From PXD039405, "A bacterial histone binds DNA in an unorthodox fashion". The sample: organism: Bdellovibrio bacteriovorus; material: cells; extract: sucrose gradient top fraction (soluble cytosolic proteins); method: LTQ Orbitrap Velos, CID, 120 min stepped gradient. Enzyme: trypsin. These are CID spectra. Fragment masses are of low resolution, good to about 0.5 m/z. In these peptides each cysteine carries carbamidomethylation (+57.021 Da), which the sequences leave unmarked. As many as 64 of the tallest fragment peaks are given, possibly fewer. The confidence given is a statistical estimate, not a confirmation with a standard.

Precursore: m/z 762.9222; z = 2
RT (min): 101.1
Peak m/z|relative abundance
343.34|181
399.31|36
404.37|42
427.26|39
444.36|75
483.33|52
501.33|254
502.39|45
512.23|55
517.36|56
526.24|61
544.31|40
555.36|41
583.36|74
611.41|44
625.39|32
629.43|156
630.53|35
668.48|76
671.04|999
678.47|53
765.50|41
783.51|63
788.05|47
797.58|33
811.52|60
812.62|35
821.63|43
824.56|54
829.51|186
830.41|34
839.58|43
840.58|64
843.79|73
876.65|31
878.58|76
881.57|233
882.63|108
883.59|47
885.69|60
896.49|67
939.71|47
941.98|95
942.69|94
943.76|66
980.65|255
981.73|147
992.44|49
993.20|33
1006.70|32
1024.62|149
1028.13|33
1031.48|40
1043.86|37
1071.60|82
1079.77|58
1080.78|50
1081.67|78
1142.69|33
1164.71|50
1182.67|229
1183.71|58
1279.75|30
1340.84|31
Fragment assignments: y13^2 at 671.04 | y5 at 501.33 | b12 at 1182.67 | y8 at 829.51 | y3 at 343.34 | y6 at 629.43 | b10 at 1024.62 | y9 at 942.69 | y10 at 1071.60 | b11 at 1081.67 | a7 at 668.48 | b9-H2O at 878.58 | y4 at 444.36 | b6 at 583.36 | b9 at 896.49 | y9 iso1 at 943.76 | b8 at 783.51 | y8-H2O at 811.52 | b12 iso1 at 1183.71 | b7-H2O at 678.47 | y5-H2O at 483.33 | b12-H2O at 1164.71 | y5 iso1 at 502.39 | y6-H2O at 611.41 | a6 at 555.36 | b8-H2O at 765.50 | y4-NH3 at 427.26 | y8-H2O iso1 at 812.62 | y6 iso1 at 630.53 | y8 iso1 at 830.41 | y11 at 1142.69 | b10-H2O at 1006.70 | y13 at 1340.84 | b13 at 1279.75
Proposed peptides:
* ALPTAELSLQGTPAR (confident)
Molecular formula: C66H113N19O22
Mass error: -0.6 ppm
Intensity explained: 64%
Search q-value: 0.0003
Neutral mass: 1523.830 Da
Residues whose order the peaks leave open: A1-L2, P3-T4, A14-R15